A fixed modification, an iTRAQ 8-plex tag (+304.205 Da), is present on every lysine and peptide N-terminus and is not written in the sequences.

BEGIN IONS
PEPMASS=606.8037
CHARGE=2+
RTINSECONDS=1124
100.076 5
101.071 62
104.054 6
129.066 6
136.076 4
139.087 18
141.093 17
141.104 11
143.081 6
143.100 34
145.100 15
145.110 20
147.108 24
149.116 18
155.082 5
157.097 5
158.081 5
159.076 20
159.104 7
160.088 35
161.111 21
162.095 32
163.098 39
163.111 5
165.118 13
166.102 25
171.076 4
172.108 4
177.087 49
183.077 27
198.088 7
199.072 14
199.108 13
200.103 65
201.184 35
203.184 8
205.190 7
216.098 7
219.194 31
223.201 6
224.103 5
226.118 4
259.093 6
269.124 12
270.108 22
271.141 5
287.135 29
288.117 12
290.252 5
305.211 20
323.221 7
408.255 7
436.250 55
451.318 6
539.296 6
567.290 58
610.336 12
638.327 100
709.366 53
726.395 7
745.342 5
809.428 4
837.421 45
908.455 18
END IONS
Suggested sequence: MMAAQAQSA
Certainty: very high, 99%
Could also be: n/a
Calculated monoisotopic mass: 1211.5945 Da
Precursor mass error: -1.4 ppm
Share of listed intensity explained: 45%
Bonds covered: 7 of 8
Observed mass: 1211.593 Da
Stretches of unproven order: S8-A9
Fragment annotation: {"y(2)+ +SA": 177.087, "b(1)+ +M": 436.250, "b(2)+ +M": 567.290, "b(3)+ +A": 638.327, "b(4)+ +A": 709.366, "b(5)+ +Q": 837.421, "b(6)+ +A": 908.455, "y(2)-H2O+": 159.076, "y(3)-H2O+": 287.135, "y(3)-NH3+": 288.117, "a(1)+": 408.255, "a(2)+": 539.296, "a(3)+": 610.336, "a(5)+": 809.428, "internal-AAQ": 271.141, "imm(Q)": 101.071, "imm(M)": 104.054, "cleaved tag": 305.211}

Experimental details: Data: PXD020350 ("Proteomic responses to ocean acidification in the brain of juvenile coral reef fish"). organism=Acanthochromis polyacanthus. Digestion was done with trypsin. These spectra were measured on Q Exactive HF.